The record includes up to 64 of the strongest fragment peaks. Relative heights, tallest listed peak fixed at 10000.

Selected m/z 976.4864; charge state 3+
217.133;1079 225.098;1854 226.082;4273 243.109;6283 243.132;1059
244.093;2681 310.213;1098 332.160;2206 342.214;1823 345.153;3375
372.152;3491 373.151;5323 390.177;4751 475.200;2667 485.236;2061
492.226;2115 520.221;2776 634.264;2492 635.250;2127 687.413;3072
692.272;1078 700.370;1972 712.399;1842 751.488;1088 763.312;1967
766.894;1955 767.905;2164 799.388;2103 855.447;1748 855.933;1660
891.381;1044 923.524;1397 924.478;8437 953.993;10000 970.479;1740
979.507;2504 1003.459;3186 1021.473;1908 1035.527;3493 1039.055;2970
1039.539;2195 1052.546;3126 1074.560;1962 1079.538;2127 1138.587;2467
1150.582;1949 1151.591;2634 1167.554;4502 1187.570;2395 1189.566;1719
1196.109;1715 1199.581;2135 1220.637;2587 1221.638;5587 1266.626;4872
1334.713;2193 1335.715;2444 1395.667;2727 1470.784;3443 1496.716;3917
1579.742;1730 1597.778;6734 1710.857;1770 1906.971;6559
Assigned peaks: 712.399: y6 | 924.478: y8 | 1052.546: y9 | 1167.554: y10 | 1266.626: y11 | 1395.667: y12 | 1496.716: y13 | 1597.778: y14 | 799.388: y14^2 | 1710.857: y15 | 855.933: y15^2 | 1906.971: y17 | 953.993: y17^2 | 1039.055: y19^2 | 1074.560: y20^2 | 1138.587: y22^2 | 1196.109: y23^2 | 243.109: b2 | 390.177: b3 | 1021.473: b10 | 1035.527: y9-NH3 | 1579.742: y14-H2O | 225.098: b2-H2O | 226.082: b2-NH3 | 373.151: b3-NH3 | 520.221: b4-NH3 | 634.264: b5-H2O | 635.250: b5-NH3 | 692.272: b6-NH3 | 763.312: b7-NH3 | 1003.459: b10-H2O | 1199.581: b12-H2O | 970.479: precursor-H2O^3 | 244.093: internal DQ | 310.213: internal LPV
Best candidate: QNFFDGAAGLPVITTEVDQPDHDTLVK
Estimated confidence: 99%
Could also be: none found
PTMs: none | Chemical formula: C130H199N33O44 | Error: +0.9 ppm | Bonds covered: 16 of 26 | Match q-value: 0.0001 | Neutral mass: 2926.437 Da | Residues whose order the peaks leave open: Q1-N2, G6-A7, G9-L10, P11-V12, P20-D21, H22-K27

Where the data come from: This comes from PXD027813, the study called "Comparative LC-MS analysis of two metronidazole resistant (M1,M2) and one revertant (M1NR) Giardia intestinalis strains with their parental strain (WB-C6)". Material from Giardia lamblia ATCC 50803 was analysed. Experimental condition: material: trophozoite cells; medium: TYI-S-33; strain: WB-C6; genotype: parental, metronidazole sensitive. The proteins had been digested by trypsin. Measured on Q Exactive Plus (HCD).